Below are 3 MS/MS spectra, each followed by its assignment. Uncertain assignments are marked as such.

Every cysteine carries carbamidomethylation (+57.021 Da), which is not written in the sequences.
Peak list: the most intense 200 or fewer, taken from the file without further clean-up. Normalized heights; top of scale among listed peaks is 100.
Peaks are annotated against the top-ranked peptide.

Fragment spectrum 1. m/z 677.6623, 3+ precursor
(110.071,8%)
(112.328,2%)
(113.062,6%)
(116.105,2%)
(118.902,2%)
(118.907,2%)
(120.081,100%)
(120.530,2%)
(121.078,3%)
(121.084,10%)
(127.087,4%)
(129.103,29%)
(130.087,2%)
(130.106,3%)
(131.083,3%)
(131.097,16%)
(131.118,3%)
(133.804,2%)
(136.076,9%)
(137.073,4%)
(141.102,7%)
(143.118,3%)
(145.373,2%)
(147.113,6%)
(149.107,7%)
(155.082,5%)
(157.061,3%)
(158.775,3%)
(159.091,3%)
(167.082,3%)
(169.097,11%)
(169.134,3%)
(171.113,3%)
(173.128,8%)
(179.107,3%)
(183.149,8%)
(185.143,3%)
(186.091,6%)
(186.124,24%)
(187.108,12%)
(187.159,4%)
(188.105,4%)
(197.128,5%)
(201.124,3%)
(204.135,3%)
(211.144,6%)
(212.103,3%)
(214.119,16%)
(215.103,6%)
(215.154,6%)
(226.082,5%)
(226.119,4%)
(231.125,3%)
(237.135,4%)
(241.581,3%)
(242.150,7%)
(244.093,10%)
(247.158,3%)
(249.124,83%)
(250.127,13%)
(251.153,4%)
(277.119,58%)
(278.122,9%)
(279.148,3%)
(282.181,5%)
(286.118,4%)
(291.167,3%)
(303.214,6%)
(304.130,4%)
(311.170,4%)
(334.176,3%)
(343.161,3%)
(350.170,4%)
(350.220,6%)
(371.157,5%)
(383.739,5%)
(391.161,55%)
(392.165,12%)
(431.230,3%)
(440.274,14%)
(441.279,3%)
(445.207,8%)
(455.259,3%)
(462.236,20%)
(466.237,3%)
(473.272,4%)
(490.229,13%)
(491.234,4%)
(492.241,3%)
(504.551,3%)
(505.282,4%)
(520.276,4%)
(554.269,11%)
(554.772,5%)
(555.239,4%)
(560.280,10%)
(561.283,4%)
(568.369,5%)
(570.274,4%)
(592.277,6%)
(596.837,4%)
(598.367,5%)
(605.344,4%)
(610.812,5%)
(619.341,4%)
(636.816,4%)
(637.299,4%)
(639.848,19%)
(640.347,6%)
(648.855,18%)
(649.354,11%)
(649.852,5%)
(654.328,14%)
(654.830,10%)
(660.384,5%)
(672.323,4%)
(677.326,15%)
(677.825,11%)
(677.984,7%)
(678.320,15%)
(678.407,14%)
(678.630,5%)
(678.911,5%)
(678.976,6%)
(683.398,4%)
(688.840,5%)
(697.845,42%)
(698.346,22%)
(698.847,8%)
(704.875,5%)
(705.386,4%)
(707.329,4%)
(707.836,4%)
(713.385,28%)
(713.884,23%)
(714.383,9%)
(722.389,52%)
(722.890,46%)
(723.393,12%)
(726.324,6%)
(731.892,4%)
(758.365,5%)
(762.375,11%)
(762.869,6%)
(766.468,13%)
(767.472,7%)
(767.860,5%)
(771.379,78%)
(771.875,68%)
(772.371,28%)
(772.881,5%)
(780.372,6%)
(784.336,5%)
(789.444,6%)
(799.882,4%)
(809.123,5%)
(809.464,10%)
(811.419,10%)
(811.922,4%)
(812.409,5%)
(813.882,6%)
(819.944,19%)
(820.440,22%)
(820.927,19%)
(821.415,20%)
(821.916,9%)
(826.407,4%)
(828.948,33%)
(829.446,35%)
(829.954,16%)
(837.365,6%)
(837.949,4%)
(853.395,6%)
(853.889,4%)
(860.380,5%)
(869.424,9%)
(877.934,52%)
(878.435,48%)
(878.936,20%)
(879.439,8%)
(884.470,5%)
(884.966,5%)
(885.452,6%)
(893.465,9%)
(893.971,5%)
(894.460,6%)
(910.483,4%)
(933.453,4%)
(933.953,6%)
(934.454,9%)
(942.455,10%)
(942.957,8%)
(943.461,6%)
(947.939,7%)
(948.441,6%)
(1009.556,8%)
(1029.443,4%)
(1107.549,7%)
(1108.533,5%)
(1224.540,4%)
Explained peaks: [(147.113, "y1"), (303.214, "y2"), (440.274, "y3"), (568.369, "y4"), (766.468, "y6"), (383.739, "y6²⁺"), (554.269, "y9²⁺"), (610.812, "y10²⁺"), (654.328, "y11²⁺"), (697.845, "y12²⁺"), (771.379, "y13²⁺"), (877.934, "y15²⁺"), (942.455, "y16²⁺"), (277.119, "b2"), (391.161, "b3"), (490.229, "b4"), (637.299, "b5"), (129.103, "y1-H2O"), (130.087, "y1-NH3"), (1009.556, "y9-H3PO4"), (505.282, "y9-H3PO4²⁺"), (605.344, "y11-H3PO4²⁺"), (648.855, "y12-H3PO4²⁺"), (688.840, "y12-H2O²⁺"), (722.389, "y13-H3PO4²⁺"), (762.375, "y13-H2O²⁺"), (828.948, "y15-H3PO4²⁺"), (869.424, "y15-NH3²⁺"), (893.465, "y16-H3PO4²⁺"), (249.124, "a2"), (462.236, "a4"), (173.128, "SI-CO internal"), (186.124, "NV-CO internal"), (201.124, "SI internal"), (214.119, "NV internal"), (226.082, "EN-H2O internal"), (244.093, "EN internal"), (334.176, "VFS internal"), (343.161, "ENV internal"), (110.071, "immonium H"), (120.081, "immonium F"), (121.084, "immonium F M+1"), (130.106, "y1-H2O M+1"), (250.127, "a2 M+1"), (278.122, "b2 M+1"), (392.165, "b3 M+1"), (441.279, "y3 M+1"), (491.234, "b4 M+1"), (554.772, "y9²⁺ M+1"), (649.354, "y12-H3PO4²⁺ M+1"), (649.852, "y12-H3PO4²⁺ M+2"), (654.830, "y11²⁺ M+1"), (698.346, "y12²⁺ M+1"), (698.847, "y12²⁺ M+2"), (722.890, "y13-H3PO4²⁺ M+1"), (723.393, "y13-H3PO4²⁺ M+2"), (762.869, "y13-H2O²⁺ M+1"), (767.472, "y6 M+1"), (771.875, "y13²⁺ M+1"), (772.371, "y13²⁺ M+2"), (772.881, "y13²⁺ M+3"), (829.446, "y15-H3PO4²⁺ M+1"), (829.954, "y15-H3PO4²⁺ M+2"), (878.435, "y15²⁺ M+1"), (878.936, "y15²⁺ M+2"), (879.439, "y15²⁺ M+3"), (893.971, "y16-H3PO4²⁺ M+1"), (894.460, "y16-H3PO4²⁺ M+2"), (942.957, "y16²⁺ M+1"), (943.461, "y16²⁺ M+2")]
Sequence: FENVFSSISSS(+79.97)PTKHRK
Probability: 65%
Other contenders: FENVFSSIS(+79.97)SSPTKHRK (confidence 20%); FENVFSSISS(+79.97)SPTKHRK (confidence 15%)
The peaks do not settle the modification site.

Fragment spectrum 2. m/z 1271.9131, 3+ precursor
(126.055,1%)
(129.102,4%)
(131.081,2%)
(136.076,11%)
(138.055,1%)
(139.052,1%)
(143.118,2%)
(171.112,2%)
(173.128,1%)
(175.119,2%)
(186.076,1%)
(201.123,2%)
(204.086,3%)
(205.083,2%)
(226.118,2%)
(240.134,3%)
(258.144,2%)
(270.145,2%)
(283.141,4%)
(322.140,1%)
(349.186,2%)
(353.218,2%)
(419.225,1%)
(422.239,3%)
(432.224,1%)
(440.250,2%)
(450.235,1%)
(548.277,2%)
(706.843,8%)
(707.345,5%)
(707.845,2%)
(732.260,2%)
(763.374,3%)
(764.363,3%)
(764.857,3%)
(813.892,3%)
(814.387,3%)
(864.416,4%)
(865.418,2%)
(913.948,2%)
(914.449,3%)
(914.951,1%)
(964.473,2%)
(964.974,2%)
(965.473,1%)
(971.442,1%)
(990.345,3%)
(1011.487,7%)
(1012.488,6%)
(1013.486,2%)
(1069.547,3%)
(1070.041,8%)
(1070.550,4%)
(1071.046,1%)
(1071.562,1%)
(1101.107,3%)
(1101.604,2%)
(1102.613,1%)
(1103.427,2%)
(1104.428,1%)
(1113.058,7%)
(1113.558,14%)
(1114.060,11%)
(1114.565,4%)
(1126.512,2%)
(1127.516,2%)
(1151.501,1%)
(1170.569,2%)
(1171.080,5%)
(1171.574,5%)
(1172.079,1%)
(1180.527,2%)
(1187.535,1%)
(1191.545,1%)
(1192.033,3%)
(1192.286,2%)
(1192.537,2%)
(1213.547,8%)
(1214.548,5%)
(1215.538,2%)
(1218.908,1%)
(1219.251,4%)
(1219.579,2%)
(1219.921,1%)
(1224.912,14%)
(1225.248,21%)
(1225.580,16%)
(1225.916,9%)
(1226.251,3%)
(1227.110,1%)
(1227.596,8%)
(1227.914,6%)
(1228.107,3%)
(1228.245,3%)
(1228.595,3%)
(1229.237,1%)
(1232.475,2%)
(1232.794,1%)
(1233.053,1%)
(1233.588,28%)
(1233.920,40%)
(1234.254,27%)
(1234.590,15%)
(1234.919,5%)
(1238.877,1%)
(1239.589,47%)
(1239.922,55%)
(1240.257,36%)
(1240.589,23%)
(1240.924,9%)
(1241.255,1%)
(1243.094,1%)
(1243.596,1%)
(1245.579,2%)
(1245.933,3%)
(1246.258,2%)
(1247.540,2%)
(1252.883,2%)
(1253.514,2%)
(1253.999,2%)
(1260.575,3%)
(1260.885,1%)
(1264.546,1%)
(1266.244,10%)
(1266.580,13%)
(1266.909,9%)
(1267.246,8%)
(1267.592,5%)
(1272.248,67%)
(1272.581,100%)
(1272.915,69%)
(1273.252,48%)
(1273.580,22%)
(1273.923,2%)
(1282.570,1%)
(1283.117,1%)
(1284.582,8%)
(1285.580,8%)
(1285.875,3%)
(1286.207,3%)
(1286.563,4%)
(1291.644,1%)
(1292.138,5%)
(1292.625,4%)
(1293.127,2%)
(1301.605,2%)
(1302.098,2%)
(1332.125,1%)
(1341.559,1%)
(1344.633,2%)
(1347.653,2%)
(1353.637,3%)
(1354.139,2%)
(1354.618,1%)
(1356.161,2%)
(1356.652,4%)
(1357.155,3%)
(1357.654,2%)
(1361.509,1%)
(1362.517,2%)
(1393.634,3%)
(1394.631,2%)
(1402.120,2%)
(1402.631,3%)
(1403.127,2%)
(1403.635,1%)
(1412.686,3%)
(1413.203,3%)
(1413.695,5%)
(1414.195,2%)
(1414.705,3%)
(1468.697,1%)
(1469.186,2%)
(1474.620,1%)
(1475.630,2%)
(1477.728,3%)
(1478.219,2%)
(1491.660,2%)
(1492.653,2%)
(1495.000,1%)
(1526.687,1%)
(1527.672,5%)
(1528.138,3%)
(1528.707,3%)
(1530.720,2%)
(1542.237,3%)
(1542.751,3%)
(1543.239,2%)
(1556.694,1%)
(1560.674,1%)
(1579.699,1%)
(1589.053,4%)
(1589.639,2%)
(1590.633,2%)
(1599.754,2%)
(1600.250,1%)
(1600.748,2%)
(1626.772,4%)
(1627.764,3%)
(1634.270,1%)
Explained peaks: [(175.119, "y1"), (548.277, "y5"), (763.374, "y8"), (864.416, "y9"), (1011.487, "y10"), (1126.512, "y11"), (1213.547, "y12"), (1284.582, "y13"), (1412.686, "y14"), (706.843, "y14²⁺"), (764.363, "y15²⁺"), (1626.772, "y16"), (813.892, "y16²⁺"), (913.948, "y18²⁺"), (964.473, "y19²⁺"), (1069.547, "y21²⁺"), (1113.058, "y22²⁺"), (1170.569, "y23²⁺"), (1227.110, "y24²⁺"), (1291.644, "y25²⁺"), (1356.161, "y26²⁺"), (349.186, "b3"), (450.235, "b4"), (732.260, "b6"), (990.345, "b8"), (1103.427, "b9"), (1232.475, "b10"), (1361.509, "b11"), (1589.639, "b13"), (1402.120, "b25²⁺"), (1283.117, "y25-NH3²⁺"), (1347.653, "y26-NH3²⁺"), (1468.697, "y28-NH3²⁺"), (432.224, "b4-H2O"), (1491.660, "b13-H3PO4"), (422.239, "a4"), (1266.244, "precursor-NH3³⁺"), (322.140, "GYT internal"), (136.076, "immonium Y"), (707.345, "y14²⁺ M+1"), (707.845, "y14²⁺ M+2"), (764.857, "y15²⁺ M+1"), (814.387, "y16²⁺ M+1"), (865.418, "y9 M+1"), (914.449, "y18²⁺ M+1"), (914.951, "y18²⁺ M+2"), (964.974, "y19²⁺ M+1"), (965.473, "y19²⁺ M+2"), (1012.488, "y10 M+1"), (1013.486, "y10 M+2"), (1070.041, "y21²⁺ M+1"), (1070.550, "y21²⁺ M+2"), (1071.046, "y21²⁺ M+3"), (1104.428, "b9 M+1"), (1113.558, "y22²⁺ M+1"), (1114.060, "y22²⁺ M+2"), (1114.565, "y22²⁺ M+3"), (1127.516, "y11 M+1"), (1171.080, "y23²⁺ M+1"), (1171.574, "y23²⁺ M+2"), (1172.079, "y23²⁺ M+3"), (1214.548, "y12 M+1"), (1215.538, "y12 M+2"), (1266.580, "precursor-NH3³⁺ M+1"), (1266.909, "precursor-NH3³⁺ M+2"), (1267.246, "precursor-NH3³⁺ M+3"), (1285.580, "y13 M+1"), (1286.563, "y13 M+2"), (1356.652, "y26²⁺ M+1"), (1357.155, "y26²⁺ M+2"), (1357.654, "y26²⁺ M+3"), (1362.517, "b11 M+1"), (1402.631, "b25²⁺ M+1"), (1403.127, "b25²⁺ M+2"), (1403.635, "b25²⁺ M+3"), (1469.186, "y28-NH3²⁺ M+1"), (1492.653, "b13-H3PO4 M+1"), (1590.633, "b13 M+1"), (1627.764, "y16 M+1")]
Sequence: KGYTS(+79.97)DEELEELDSPLTSIVDKASDFTGSATSNAR
Probability: 85%
Other contenders: KGYT(+79.97)SDEELEELDSPLTSIVDKASDFTGSATSNAR (confidence 10%)
The peaks do not settle the modification site.
Modifications: phosphorylation on S5
Calculated monoisotopic mass: 3812.7153 Da
Precursor mass error: +0.6 ppm

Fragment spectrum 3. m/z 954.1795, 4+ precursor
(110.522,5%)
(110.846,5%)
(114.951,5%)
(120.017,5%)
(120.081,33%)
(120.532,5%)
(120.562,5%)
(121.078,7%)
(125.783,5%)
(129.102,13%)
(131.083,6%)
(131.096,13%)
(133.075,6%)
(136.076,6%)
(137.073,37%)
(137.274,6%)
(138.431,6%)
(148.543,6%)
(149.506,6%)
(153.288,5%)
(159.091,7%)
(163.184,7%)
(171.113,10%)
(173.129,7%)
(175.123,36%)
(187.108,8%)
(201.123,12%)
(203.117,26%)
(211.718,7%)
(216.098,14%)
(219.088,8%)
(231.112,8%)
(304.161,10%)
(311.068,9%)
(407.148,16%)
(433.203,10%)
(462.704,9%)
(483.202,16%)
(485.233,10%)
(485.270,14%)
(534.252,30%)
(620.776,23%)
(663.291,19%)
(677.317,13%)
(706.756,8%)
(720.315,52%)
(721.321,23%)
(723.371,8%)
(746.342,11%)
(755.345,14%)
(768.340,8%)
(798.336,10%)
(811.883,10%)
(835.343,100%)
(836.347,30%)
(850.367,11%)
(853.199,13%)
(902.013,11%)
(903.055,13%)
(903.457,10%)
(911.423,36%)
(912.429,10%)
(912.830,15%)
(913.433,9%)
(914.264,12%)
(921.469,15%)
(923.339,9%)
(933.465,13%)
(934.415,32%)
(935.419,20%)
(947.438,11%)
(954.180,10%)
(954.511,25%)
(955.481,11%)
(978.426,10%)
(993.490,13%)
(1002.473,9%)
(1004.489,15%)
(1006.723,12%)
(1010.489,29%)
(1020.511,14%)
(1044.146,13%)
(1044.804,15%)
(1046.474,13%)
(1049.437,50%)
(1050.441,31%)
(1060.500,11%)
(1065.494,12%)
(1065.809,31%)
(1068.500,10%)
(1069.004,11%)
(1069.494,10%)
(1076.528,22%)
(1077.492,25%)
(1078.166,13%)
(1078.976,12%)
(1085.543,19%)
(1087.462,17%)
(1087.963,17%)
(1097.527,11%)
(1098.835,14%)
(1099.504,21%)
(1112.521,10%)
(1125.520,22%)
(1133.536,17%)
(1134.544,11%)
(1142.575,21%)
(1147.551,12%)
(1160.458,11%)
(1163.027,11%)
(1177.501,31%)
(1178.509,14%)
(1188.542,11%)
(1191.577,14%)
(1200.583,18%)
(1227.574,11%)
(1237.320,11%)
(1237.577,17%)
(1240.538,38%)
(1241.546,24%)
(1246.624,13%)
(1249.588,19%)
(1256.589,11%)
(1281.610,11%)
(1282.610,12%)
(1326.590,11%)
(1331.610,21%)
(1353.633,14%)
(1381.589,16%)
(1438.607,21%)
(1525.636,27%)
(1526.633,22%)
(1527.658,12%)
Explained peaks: [(304.161, "y2"), (433.203, "y3"), (534.252, "y4"), (663.291, "y5"), (720.315, "y6"), (835.343, "y7"), (934.415, "y8"), (1049.437, "y9"), (1177.501, "y10"), (1381.589, "y12"), (1438.607, "y13"), (1525.636, "y14"), (1087.462, "y21²⁺"), (159.091, "b3²⁺"), (798.336, "b7"), (911.423, "b8"), (1010.489, "b9"), (1125.520, "b10"), (1240.538, "b11"), (620.776, "b11²⁺"), (1353.633, "b12"), (677.317, "b12²⁺"), (1188.542, "b23²⁺"), (1160.458, "y10-NH3"), (485.270, "b5-H3PO4"), (1142.575, "b11-H3PO4"), (755.345, "b14-H2O²⁺"), (811.883, "b15-H2O²⁺"), (1097.527, "a10"), (954.180, "precursor⁴⁺"), (173.129, "VT-CO internal"), (201.123, "VT internal"), (216.098, "TN internal"), (120.081, "immonium F"), (721.321, "y6 M+1"), (836.347, "y7 M+1"), (912.429, "b8 M+1"), (913.433, "b8 M+2"), (935.419, "y8 M+1"), (1050.441, "y9 M+1"), (1087.963, "y21²⁺ M+1"), (1178.509, "y10 M+1"), (1241.546, "b11 M+1"), (1526.633, "y14 M+1"), (1527.658, "y14 M+2")]
Sequence: KTSS(+79.97)VTNIVDDLSSIFGASASQSGGFQDVDGETEER
Probability: 35%
Other contenders: KTS(+79.97)SVTNIVDDLSSIFGASASQSGGFQDVDGETEER (confidence 35%); KT(+79.97)SSVTNIVDDLSSIFGASASQSGGFQDVDGETEER (confidence 20%); KTSSVT(+79.97)NIVDDLSSIFGASASQSGGFQDVDGETEER (confidence 10%)
The peaks do not settle the modification site.
Organism: Arabidopsis thaliana

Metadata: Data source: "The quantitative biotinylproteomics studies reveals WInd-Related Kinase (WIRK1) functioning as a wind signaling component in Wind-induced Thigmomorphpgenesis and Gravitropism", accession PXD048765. The sample is from Arabidopsis thaliana. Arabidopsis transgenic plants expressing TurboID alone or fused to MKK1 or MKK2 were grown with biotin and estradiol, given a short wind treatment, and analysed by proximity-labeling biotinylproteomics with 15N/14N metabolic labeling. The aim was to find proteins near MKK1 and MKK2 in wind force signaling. Measured on Orbitrap Fusion Lumos.